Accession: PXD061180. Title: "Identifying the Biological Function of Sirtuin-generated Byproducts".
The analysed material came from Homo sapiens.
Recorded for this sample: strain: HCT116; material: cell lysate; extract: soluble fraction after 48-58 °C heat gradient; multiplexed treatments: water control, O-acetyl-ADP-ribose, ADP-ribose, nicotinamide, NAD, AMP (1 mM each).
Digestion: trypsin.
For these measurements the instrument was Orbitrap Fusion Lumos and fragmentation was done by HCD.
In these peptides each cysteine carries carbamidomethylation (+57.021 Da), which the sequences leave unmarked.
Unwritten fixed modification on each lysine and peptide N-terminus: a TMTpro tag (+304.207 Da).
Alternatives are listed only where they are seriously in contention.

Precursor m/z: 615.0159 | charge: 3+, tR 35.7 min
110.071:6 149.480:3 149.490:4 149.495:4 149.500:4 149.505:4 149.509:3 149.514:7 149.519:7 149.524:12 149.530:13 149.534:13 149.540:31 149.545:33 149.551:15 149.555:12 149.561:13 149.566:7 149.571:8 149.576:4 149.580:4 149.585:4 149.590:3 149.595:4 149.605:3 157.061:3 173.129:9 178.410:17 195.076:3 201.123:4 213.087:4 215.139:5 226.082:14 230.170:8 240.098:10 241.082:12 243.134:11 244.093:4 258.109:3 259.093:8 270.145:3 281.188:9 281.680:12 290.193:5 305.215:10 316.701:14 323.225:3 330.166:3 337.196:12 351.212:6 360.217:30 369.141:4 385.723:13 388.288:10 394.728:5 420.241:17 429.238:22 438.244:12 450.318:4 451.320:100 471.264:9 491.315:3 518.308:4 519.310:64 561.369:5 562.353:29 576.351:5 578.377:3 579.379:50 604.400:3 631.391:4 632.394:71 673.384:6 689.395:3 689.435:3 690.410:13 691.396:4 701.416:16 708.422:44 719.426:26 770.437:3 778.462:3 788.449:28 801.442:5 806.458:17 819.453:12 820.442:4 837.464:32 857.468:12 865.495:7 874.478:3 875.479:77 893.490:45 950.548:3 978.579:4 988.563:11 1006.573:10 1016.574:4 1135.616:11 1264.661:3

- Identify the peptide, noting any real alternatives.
  DVLSSSLEEQK - high

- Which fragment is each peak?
  173.129 internal-LS-CO; 201.123 internal-LS; 215.139 internal-LE-CO; 240.098 internal-EQ-H2O; 241.082 internal-EE-H2O; 243.134 internal-LE; 258.109 internal-EQ; 259.093 internal-EE; 281.680 y2-NH3²⁺; 290.193 y2²⁺; 305.215 cleaved tag; 330.166 internal-SLE; 420.241 b1; 451.320 y1; 491.315 a2; 519.310 b2; 561.369 y2-H2O; 562.353 y2-NH3; 579.379 y2; 604.400 a3; 632.394 b3; 690.410 y3-H2O; 691.396 y3-NH3; 701.416 b4-H2O; 708.422 y3; 719.426 b4; 778.462 a5; 788.449 b5-H2O; 806.458 b5; 819.453 y4-H2O; 820.442 y4-NH3; 837.464 y4; 865.495 a6; 875.479 b6-H2O; 893.490 b6; 950.548 y5; 978.579 a7; 988.563 b7-H2O; 1006.573 b7; 1135.616 b8; 1264.661 b9

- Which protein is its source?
  Thyroid receptor-interacting protein 11 (TRIP11, Q15643), residues 794 to 804.

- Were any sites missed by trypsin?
  No missed cleavages.

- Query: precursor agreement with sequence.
  The expected m/z is 615.0150, making the error +1.5 ppm.

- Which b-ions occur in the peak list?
  b1, b2, b3, b4, b5, b6, b7, b8 and b9.